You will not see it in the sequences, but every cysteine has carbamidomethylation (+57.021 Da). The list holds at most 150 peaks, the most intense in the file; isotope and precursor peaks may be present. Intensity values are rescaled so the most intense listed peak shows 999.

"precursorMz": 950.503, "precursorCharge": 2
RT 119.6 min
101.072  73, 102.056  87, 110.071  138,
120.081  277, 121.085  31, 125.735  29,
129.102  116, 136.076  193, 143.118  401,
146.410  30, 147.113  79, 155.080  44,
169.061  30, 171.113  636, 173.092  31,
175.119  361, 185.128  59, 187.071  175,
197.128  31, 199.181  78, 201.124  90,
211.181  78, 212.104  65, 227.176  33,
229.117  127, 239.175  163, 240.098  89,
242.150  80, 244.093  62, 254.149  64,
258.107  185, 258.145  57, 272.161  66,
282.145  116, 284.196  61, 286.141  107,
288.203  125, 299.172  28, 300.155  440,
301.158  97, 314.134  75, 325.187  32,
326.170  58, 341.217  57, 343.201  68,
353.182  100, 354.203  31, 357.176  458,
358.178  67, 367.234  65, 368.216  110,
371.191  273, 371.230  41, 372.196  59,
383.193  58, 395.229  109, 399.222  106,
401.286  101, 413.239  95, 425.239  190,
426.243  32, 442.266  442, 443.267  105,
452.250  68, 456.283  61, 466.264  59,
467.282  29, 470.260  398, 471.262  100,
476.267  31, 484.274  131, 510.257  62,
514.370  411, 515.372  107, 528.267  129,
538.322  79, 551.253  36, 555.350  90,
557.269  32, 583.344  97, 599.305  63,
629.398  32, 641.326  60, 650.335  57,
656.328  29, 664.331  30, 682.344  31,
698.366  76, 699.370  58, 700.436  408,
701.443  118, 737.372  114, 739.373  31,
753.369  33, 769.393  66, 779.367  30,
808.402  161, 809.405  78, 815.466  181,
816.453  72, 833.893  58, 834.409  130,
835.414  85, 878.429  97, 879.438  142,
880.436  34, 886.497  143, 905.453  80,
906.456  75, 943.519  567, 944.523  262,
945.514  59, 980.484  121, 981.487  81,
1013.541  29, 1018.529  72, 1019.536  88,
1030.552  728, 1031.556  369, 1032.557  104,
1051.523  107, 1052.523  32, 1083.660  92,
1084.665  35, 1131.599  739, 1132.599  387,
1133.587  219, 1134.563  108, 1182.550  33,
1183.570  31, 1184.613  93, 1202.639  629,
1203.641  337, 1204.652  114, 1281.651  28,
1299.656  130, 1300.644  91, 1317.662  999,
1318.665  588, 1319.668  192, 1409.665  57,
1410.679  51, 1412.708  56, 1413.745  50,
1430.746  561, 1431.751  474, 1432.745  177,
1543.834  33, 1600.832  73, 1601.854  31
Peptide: AVEGLLDATSGADADLLLR - 99%
Modifications: none
Monoisotopic mass: 1898.9949 Da
Cleavages seen: 17 of 18
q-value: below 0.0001
Source protein: CCR4-NOT transcription complex subunit 1 (Cnot1, Q6ZQ08)
Location: 1664-1682
Precursor neutral mass: 1898.991 Da
Assigned peaks: 102.056 is imm. E, 143.118 is a2, 155.080 is int. AT-H2O, 169.061 is int. EG-H2O, 171.113 is b2, 173.092 is int. AT, 175.119 is y1, 187.071 is int. EG, 199.181 is int. LL-CO, 201.124 is int. VE-CO, 227.176 is int. LL, 229.117 is int. VE, 244.093 is int. GAD, 258.107 is int. ADA, 272.161 is a3, 282.145 is b3-H2O, 284.196 is int. GLL, 286.141 is int. VEG, 288.203 is y2, 300.155 is b3, 301.158 is b3 M+1, 357.176 is b4, 358.178 is b4 M+1, 399.222 is int. VEGL, 401.286 is y3, 413.239 is int. EGLL, 442.266 is a5, 443.267 is a5 M+1, 452.250 is b5-H2O, 470.260 is b5, 471.262 is b5 M+1, 514.370 is y4, 515.372 is y4 M+1, 555.350 is a6, 583.344 is b6, 629.398 is y5, 650.335 is y13-H2O^2+, 698.366 is b7, 699.370 is b7 M+1, 700.436 is y6, 701.443 is y6 M+1, 815.466 is y7, 886.497 is y8, 943.519 is y9, 944.523 is y9 M+1, 1030.552 is y10, 1031.556 is y10 M+1, 1032.557 is y10 M+2, 1131.599 is y11, 1132.599 is y11 M+1, 1202.639 is y12, 1203.641 is y12 M+1, 1204.652 is y12 M+2, 1299.656 is y13-H2O, 1317.662 is y13, 1318.665 is y13 M+1, 1319.668 is y13 M+2, 1430.746 is y14, 1431.751 is y14 M+1, 1432.745 is y14 M+2, 1543.834 is y15

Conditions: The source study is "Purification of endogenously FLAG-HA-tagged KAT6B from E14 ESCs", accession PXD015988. The sample derives from Mus musculus. The sample: strain: E14 embryonic stem cells; material: nuclear extract; genotype: endogenous N-terminal FLAG-HA-tagged Kat6b; treatment: FLAG affinity purification, bait KAT6B; extract: anti-FLAG pull-down eluate, in-gel trypsin digest. Protein cleavage by trypsin. Mass spectrometer: Orbitrap Fusion Lumos. Fragmentation method: HCD.